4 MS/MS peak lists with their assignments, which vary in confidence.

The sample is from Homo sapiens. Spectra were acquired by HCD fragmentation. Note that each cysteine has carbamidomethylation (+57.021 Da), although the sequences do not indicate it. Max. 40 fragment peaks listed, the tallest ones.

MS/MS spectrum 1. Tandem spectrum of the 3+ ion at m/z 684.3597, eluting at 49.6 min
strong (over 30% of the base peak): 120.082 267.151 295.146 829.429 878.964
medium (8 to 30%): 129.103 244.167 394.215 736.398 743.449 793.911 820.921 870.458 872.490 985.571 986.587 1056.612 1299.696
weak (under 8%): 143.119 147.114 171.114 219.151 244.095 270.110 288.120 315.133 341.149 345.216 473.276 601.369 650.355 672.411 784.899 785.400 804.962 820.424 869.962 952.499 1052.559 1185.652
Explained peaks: 120.08 Imm-F | 143.12 internal-VA-CO | 171.11 internal-VA | 267.15 a2 | 288.12 internal-ADT | 295.15 b2 | 394.22 b3 | 473.28 y4 | 601.37 y5 | 650.36 y12(2+) | 672.41 y6 | 736.40 y14(2+) | 743.45 y7 | 784.90 y15-H2O(2+) | 785.40 y15-NH3(2+) | 793.91 y15(2+) | 820.42 y16-H2O(2+) | 820.92 y16-NH3(2+) | 829.43 y16(2+) | 869.96 y17-H2O(2+) | 870.46 y17-NH3(2+) | 872.49 y8 | 878.96 y17(2+) | 952.50 y18(2+) | 985.57 y9 | 1056.61 y10 | 1185.65 y11 | 1299.70 y12
Leading candidate: FFVADTANEALEAAKRLNA - 0.99

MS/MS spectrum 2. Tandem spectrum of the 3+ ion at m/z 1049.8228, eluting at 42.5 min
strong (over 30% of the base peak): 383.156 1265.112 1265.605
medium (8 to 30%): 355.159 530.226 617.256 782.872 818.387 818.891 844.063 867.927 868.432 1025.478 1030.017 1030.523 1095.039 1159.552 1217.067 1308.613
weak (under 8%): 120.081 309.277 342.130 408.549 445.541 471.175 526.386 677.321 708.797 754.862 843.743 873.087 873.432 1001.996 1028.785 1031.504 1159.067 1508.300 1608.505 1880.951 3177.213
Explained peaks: 120.08 Imm-F | 342.13 internal-PDE | 355.16 internal-EGPA | 677.32 y14(2+) | 782.87 y17(2+) | 818.39 y18(2+) | 818.89 y18(2+) isotope | 867.93 y19(2+) | 868.43 y19(2+) isotope | 1030.02 y23(2+) | 1030.52 y23(2+) isotope | 1159.07 y25(2+) | 1265.11 y27(2+) | 1265.61 y27(2+) isotope | 1308.61 y28(2+)
Leading candidate: [+42.0106]-NDLFSPDEEGPAVVAGPGPGPGGAEGAAEERR - 0.90

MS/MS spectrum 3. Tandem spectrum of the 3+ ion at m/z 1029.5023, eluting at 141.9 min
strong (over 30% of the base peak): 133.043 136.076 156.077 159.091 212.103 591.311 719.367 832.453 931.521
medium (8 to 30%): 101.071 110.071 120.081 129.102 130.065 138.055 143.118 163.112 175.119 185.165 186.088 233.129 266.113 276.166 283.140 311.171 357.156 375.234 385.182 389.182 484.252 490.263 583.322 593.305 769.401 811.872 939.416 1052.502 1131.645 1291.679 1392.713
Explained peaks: 101.07 Imm-Q | 133.04 Imm-C(cam) | 159.09 Imm-W | 175.12 y1 | 186.09 internal-QG | 212.10 b2 | 266.11 b3-NH3 | 276.17 y2 | 283.14 b3 | 311.17 internal-PGGV | 375.23 y3 | 490.26 y4 | 591.31 y5 | 593.31 b7 | 719.37 y6 | 832.45 y7 | 931.52 y8 | 939.42 b9 | 1052.50 b10 | 1131.65 y10 | 1291.68 y11 | 1392.71 y12
Leading candidate: NPAPGGVCWLQQGQEATCSLVLQTDVTR with an M+1 precursor - 0.90

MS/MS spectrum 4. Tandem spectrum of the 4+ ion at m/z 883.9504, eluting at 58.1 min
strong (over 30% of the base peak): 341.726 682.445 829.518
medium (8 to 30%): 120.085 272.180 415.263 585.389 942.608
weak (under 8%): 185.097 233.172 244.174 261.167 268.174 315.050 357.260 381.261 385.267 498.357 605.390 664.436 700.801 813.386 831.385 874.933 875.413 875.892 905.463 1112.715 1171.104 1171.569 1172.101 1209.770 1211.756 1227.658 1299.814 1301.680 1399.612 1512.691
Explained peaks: nothing assigned
Leading candidate: [+43.0058]-TRYFQTYFLTPSVKLCDCPGLIFPSLLPR - 0.45